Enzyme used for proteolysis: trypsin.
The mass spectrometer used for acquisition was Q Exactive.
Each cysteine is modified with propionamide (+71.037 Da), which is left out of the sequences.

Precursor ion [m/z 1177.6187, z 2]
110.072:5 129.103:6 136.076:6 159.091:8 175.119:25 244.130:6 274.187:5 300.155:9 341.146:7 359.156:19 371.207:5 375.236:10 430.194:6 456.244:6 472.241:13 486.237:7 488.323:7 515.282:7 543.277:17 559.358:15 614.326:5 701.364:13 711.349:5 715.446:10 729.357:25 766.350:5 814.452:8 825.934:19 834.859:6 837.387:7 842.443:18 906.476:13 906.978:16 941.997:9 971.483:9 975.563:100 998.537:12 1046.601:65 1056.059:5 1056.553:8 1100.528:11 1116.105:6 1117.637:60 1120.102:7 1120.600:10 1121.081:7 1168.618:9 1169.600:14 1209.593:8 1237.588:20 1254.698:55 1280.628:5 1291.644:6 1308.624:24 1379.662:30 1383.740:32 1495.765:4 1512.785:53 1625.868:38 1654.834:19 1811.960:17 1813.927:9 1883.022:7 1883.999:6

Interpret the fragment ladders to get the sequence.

For precursor m/z 1177.6187 and charge 2+: neutral mass 2353.223 Da.

The y ions, taken from the C-terminus, build up from water plus a proton (19.018):
y1 175.119: +156.101 = R
y2 274.187: +99.068 = V
y3 375.236: +101.049 = T
y4 488.323: +113.087 = L/I
y5 559.358: +71.035 = A
y? 715.446: +156.088 = a gap consistent with R, or G + V
y? 975.563: +260.117 = a gap consistent with L/I + M(+15.99), or P + Y
y? 1046.601: +71.038 = A
y? 1117.637: +71.036 = A
y? 1254.698: +137.061 = H
y? 1383.740: +129.042 = E
y? 1512.785: +129.045 = E
y? 1625.868: +113.083 = L/I
y? 1811.960: +186.092 = W
Whole peptide (MH+) minus the last y ion: 542.27 = residues left unassigned

b ions in order from the N-terminus, measured from a proton (1.007):
b2 244.130: +243.123 = a gap consistent with D + K, or R + S
b3 359.156: +115.026 = D
b4 472.241: +113.085 = L/I
b5 543.277: +71.036 = A
b6 729.357: +186.080 = W
b7 842.443: +113.086 = L/I
b8 971.483: +129.040 = E
b9 1100.528: +129.045 = E
b10 1237.588: +137.060 = H
b11 1308.624: +71.036 = A
b12 1379.662: +71.038 = A

Partial sequence: {243.123}DLAWLEEHAA{260.117}{156.088}ALTVR. I and L are not distinguished.

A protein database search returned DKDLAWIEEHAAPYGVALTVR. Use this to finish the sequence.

243.123: DK, 243.122 by calculation
260.117: PY, 260.116 by calculation
156.088: GV, 156.090 by calculation
Total: 2353.207 Da calculated, 2353.223 Da from the precursor.

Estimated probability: 99%
Peak labels: 110.072 immonium H | 136.076 immonium Y | 159.091 immonium W | 175.119 y1+ | 244.130 b2+ | 274.187 y2+ | 300.155 int(DLA) | 341.146 b3-H2O+ | 359.156 b3+ | 371.207 int(LAW) | 375.236 y3+ | 472.241 b4+ | 486.237 int(DLAW) | 488.323 y4+ | 515.282 a5+ | 543.277 b5+ | 559.358 y5+ | 701.364 a6+ | 711.349 b6-H2O+ | 715.446 y7+ | 729.357 b6+ | 814.452 a7+ | 842.443 b7+ | 906.476 y16++ | 906.978 y16++ iso1 | 941.997 y17++ | 971.483 b8+ | 975.563 y9+ | 998.537 y18++ | 1046.601 y10+ | 1056.059 y19++ | 1056.553 y19++ iso1 | 1100.528 b9+ | 1117.637 y11+ | 1120.102 y20++ | 1120.600 y20++ iso1 | 1168.618 prec-H2O++ | 1209.593 a10+ | 1237.588 b10+ | 1254.698 y12+ | 1280.628 a11+ | 1308.624 b11+ | 1379.662 b12+ | 1383.740 y13+ | 1495.765 y14-NH3+ | 1512.785 y14+ | 1625.868 y15+ | 1811.960 y16+